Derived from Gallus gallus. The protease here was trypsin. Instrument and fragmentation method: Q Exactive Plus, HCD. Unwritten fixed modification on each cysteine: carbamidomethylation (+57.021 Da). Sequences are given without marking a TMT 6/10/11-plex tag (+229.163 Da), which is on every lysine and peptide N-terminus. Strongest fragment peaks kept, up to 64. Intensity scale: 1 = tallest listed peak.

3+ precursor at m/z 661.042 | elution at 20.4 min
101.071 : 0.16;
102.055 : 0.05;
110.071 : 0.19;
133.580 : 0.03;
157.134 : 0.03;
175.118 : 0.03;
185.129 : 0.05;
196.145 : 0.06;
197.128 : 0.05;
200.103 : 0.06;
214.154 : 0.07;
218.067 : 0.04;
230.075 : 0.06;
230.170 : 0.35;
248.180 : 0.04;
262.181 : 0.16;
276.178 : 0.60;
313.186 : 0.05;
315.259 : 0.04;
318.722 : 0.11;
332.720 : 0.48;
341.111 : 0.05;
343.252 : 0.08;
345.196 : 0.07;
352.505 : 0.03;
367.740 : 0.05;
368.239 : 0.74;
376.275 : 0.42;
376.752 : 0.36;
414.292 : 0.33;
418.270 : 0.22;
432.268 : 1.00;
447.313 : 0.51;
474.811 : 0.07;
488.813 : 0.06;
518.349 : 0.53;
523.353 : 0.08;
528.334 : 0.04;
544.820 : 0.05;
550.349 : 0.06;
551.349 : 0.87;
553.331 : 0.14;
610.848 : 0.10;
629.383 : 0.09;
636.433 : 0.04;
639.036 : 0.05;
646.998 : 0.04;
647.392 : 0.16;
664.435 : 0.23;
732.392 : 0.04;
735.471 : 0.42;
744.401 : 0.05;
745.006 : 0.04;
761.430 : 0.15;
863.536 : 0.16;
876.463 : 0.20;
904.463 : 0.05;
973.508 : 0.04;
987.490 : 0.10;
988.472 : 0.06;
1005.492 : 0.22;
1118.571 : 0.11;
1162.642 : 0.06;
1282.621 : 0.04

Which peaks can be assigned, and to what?
101.07 = imm. Q | 102.06 = imm. E | 110.07 = imm. H | 157.13 = int LA-CO | 185.13 = int LA | 200.10 = int AQ | 230.08 = int DN | 230.17 = cleaved tag | 276.18 = b3++ | 313.19 = int LAQ | 315.26 = a1 | 332.72 = b4++ | 343.25 = b1 | 368.24 = b5++ | 376.28 = y1 | 414.29 = b2 | 432.27 = b6++ | 447.31 = y2 | 488.81 = b7++ | 518.35 = y3 | 523.35 = a3 | 544.82 = b8-NH3++ | 551.35 = b3 | 553.33 = b8++ | 610.85 = b9++ | 629.38 = y4-H2O | 647.39 = y4 | 664.44 = b4 | 732.39 = b11++ | 735.47 = b5 | 744.40 = y5-NH3 | 761.43 = y5 | 863.54 = b6 | 876.46 = y6 | 987.49 = y7-H2O | 988.47 = y7-NH3

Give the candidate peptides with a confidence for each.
{"IAHLAQIEDNEAAK": 0.99}

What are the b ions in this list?
b1, b2, b3, b4, b5, b6, b7, b8, b9 and b11.

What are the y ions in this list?
y1, y2, y3, y4, y5 and y6.

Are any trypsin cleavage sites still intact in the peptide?
Count: 0.